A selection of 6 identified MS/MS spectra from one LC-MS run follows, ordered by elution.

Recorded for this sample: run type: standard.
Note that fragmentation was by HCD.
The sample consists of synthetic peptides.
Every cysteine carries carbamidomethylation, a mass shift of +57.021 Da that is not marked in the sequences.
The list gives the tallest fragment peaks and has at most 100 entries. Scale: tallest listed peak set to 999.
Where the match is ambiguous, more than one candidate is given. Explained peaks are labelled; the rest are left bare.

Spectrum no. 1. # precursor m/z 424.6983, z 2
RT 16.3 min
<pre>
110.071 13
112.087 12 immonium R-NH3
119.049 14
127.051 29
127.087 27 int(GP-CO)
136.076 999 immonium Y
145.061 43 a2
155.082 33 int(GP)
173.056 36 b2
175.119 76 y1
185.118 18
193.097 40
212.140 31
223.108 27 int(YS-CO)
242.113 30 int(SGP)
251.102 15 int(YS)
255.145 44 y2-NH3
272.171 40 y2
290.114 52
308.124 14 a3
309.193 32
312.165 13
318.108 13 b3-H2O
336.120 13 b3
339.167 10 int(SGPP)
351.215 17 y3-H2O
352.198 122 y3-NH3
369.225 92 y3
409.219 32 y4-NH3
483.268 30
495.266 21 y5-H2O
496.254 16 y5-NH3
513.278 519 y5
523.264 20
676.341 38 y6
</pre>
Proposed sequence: DGYSGPPR
Confidence in the match: 98%

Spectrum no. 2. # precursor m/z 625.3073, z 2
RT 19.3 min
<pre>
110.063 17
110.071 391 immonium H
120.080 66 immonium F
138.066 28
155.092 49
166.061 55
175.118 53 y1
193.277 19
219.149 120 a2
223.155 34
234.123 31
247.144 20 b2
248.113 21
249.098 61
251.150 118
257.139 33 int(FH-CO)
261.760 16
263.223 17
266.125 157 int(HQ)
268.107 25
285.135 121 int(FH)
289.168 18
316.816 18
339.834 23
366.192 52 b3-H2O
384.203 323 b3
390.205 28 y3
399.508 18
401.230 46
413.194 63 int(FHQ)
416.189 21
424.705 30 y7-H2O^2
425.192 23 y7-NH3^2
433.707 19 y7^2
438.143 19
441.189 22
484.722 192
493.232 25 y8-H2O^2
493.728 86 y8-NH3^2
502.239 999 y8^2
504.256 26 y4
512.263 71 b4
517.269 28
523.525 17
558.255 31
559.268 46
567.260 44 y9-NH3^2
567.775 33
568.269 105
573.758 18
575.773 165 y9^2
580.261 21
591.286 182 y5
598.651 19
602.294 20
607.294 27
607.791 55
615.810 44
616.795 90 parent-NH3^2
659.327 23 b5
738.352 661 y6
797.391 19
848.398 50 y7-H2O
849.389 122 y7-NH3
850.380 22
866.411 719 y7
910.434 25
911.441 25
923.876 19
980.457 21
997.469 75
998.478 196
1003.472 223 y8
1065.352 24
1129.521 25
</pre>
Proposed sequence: VFHQFSNTNR
Confidence in the match: 99%

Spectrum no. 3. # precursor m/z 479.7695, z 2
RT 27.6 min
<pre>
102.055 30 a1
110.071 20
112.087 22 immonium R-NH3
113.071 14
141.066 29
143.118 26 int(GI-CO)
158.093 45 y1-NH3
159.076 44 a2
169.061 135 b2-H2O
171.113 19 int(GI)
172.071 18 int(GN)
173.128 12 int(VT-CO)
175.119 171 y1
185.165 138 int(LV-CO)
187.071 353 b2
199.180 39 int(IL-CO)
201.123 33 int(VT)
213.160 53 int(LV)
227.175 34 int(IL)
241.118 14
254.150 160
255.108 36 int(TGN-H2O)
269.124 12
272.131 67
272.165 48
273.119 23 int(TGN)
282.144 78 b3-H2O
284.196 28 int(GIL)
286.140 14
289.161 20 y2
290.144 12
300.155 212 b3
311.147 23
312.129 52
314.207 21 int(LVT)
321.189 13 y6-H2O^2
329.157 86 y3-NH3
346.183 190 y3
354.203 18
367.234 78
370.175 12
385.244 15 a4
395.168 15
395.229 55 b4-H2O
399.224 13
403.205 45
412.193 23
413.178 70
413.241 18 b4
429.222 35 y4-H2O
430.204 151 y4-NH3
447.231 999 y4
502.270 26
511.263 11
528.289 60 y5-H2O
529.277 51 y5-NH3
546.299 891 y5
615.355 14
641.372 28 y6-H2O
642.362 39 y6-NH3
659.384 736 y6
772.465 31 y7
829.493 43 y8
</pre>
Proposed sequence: EGILVTGNR
Confidence in the match: 99%

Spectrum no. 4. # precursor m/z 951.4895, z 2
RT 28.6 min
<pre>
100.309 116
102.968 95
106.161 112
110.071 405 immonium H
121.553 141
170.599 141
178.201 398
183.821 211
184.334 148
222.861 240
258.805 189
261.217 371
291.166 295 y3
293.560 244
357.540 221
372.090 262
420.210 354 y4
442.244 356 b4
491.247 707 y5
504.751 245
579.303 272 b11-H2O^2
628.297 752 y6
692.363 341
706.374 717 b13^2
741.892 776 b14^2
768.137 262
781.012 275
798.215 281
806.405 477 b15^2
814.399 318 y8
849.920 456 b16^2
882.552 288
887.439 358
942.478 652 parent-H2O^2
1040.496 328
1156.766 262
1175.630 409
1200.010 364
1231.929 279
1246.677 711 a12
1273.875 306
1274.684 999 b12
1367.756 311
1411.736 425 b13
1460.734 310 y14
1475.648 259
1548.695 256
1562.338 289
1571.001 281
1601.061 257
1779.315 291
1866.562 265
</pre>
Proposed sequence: VGERPLSSYVSVHAESGK
Confidence in the match: 90%

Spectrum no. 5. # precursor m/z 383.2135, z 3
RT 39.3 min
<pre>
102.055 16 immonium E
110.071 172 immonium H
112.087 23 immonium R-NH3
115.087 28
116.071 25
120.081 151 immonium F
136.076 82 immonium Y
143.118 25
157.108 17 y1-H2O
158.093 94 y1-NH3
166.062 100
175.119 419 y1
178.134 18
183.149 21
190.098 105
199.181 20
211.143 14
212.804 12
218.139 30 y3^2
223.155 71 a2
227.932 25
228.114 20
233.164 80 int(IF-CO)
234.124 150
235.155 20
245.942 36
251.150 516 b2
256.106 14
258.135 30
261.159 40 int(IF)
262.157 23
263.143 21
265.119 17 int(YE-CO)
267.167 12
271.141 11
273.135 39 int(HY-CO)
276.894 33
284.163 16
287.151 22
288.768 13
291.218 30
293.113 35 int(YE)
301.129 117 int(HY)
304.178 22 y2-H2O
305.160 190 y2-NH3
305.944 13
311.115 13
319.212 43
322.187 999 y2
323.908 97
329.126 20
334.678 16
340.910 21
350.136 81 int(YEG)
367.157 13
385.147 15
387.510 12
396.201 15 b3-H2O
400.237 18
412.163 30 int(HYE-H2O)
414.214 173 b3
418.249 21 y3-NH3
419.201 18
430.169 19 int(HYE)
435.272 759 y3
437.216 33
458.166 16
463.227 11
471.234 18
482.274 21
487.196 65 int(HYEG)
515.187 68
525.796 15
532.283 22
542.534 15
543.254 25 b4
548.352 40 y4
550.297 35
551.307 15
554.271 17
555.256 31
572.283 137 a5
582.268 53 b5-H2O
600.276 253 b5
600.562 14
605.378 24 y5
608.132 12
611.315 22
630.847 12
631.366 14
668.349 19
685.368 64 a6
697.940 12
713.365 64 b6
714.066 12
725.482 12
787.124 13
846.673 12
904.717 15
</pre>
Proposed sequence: LHYEGLIFR
Confidence in the match: 99%

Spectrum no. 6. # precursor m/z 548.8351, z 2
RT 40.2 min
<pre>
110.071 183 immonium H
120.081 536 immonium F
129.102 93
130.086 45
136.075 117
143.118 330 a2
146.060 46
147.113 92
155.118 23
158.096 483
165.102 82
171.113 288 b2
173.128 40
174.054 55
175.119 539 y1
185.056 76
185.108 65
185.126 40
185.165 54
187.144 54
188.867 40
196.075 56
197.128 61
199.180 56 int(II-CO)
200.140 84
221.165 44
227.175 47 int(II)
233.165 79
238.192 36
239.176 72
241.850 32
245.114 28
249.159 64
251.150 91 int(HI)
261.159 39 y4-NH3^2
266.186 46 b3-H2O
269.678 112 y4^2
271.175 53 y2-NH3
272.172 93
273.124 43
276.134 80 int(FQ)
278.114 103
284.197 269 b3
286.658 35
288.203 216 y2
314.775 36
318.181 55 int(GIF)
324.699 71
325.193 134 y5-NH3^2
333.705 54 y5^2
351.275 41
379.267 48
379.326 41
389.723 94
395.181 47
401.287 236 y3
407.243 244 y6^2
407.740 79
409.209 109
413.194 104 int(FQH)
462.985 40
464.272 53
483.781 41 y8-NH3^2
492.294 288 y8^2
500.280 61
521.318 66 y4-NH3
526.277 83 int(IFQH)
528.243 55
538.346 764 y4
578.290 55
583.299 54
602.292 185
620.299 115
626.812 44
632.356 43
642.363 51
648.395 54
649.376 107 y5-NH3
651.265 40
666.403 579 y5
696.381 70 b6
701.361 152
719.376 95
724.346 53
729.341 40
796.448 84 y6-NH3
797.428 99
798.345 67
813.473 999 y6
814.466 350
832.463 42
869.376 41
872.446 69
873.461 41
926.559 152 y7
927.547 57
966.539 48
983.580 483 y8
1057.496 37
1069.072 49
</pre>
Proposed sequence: IGIFQHIIR
Confidence in the match: 99%